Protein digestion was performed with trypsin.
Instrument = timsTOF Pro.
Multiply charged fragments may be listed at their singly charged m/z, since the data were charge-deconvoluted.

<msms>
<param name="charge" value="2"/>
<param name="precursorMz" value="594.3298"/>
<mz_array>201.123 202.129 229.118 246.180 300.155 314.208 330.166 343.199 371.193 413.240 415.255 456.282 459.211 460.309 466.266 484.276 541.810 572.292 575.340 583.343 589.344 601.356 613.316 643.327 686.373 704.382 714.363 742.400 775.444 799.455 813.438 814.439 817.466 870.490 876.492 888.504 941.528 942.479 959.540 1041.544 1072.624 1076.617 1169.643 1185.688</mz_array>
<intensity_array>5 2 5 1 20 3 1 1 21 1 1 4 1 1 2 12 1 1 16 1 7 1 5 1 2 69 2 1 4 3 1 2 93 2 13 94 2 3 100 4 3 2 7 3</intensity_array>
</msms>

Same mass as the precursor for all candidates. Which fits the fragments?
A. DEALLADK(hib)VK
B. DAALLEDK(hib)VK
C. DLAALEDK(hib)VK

C

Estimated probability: 0.90
Annotation: 246.180 [y2] | 460.309 [y3] | 575.340 [y4] | 704.382 [y5] | 817.466 [y6] | 888.504 [y7] | 959.540 [y8] | 1072.624 [y9] | 229.118 [b2] | 300.155 [b3] | 371.193 [b4] | 484.276 [b5] | 613.316 [b6] | 942.479 [b8] | 1041.544 [b9] | 686.373 [y5-H2O] | 799.455 [y6-H2O] | 870.490 [y7-H2O] | 941.528 [y8-H2O] | 466.266 [b5-H2O] | 201.123 [a2] | 343.199 [a4] | 456.282 [a5] | 314.208 [int(K(hib)V)] | 330.166 [int(DK(hib))] | 459.211 [int(EDK(hib))] | 572.292 [int(LEDK(hib))] | 202.129 [a2 13C]